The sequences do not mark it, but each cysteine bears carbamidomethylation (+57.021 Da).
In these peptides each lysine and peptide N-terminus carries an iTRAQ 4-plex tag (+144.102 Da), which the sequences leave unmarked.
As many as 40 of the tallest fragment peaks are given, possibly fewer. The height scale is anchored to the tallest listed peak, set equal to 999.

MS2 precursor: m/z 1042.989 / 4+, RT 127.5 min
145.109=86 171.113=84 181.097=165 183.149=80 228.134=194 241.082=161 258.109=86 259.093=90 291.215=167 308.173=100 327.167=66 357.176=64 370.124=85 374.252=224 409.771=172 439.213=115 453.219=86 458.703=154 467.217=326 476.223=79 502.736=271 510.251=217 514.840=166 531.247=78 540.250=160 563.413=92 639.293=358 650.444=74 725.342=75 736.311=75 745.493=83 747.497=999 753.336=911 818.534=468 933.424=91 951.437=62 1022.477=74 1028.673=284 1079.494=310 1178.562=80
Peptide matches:
#1 YMAENP(+15.99)T(+79.97)AGVVQEEEEDNLEYDSDGNPIAPSKK picked at isotope +1, probability 0.45
#2 YMAENPT(+79.97)AGVVQEEEEDNLEYDSDGNP(+15.99)IAPSKK picked at isotope +1, probability 0.45
Protein: ATP-dependent RNA helicase DDX42 (Ddx42, Q810A7)
Taxon: Mus musculus
Fragment annotation (first sequence): y4 = 747.497, b5 = 753.336, y5 = 818.534, b4 = 639.293, y7 = 1028.673, y4(2+) = 374.252, b3 = 510.251, internal VQ = 228.134, y5(2+) = 409.771, y1 = 291.215, y7(2+) = 514.840, internal EE-18 = 241.082, b2 = 439.213, b1 = 308.173, y2 = 563.413, internal EE = 259.093, whole tag = 145.109, internal QE = 258.109, a5 = 725.342, b5-17 = 736.311, y3 = 650.444, internal VQE = 357.176

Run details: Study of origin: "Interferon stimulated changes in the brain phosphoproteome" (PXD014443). The sample analysed here came from Mus musculus. Recorded for this sample: material: primary astrocytes; extract: singly phosphorylated peptides; fraction: 2. Enzymatic digestion was performed using trypsin. MS instrument: Q Exactive.